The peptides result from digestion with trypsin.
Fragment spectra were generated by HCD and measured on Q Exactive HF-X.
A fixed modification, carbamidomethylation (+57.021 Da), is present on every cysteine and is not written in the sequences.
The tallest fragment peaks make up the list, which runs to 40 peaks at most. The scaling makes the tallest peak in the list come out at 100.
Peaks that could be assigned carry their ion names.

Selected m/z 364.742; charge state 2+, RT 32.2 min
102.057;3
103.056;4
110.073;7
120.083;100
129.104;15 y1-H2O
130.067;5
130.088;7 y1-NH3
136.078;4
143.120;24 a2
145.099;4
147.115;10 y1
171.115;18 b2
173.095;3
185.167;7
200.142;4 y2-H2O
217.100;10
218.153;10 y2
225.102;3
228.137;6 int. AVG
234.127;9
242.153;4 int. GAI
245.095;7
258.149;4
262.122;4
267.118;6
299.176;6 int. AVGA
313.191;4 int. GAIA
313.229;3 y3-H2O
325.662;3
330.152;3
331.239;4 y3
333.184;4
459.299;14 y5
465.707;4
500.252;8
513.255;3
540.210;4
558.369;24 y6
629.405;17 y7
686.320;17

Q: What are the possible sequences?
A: VAVGAIAK
Probability correct: 0.99
Alternatives: none